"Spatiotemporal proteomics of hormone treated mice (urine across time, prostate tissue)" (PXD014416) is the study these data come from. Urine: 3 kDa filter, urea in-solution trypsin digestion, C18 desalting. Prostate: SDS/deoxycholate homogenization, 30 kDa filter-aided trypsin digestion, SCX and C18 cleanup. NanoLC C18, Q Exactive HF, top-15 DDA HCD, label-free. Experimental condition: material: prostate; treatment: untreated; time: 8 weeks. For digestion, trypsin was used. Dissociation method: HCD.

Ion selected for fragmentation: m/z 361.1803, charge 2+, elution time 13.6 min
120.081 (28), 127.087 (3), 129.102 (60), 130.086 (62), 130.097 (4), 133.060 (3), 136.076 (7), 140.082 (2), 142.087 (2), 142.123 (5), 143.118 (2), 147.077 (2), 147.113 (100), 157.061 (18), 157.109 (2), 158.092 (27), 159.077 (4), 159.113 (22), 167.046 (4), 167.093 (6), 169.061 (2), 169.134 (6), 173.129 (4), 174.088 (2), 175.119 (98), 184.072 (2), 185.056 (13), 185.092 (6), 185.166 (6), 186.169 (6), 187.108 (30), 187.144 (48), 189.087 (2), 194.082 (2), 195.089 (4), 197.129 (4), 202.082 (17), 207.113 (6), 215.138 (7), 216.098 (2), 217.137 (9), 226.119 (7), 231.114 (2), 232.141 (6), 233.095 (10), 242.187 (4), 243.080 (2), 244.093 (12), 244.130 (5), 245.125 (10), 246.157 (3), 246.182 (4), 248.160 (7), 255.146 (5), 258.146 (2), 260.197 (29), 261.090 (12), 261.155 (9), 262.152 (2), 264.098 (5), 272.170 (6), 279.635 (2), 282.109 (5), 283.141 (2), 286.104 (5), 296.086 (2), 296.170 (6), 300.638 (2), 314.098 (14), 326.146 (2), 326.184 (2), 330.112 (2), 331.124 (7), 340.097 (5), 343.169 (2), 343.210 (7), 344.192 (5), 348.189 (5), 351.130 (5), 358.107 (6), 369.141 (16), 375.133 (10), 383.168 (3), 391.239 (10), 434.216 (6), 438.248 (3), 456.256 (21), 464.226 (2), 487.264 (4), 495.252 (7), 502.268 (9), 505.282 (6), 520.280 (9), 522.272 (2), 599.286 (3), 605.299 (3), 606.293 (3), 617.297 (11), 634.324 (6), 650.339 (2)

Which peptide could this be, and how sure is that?
#1 SGGEMLK - 95%

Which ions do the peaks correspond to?
- y1-H2O, 129.102
- y1-NH3, 130.086
- y1, 147.113
- a3, 174.088
- b3-H2O, 184.072
- b3, 202.082
- y2-H2O, 242.187
- internal-GGE, 244.093
- y2, 260.197
- b4, 331.124
- internal-GGEM, 375.133
- y3, 391.239
- y4-H2O, 502.268
- y4, 520.280
- y6-NH3, 617.297
- y6, 634.324

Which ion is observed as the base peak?
m/z 147.113, ion y1, the last residue (K), charge 1+.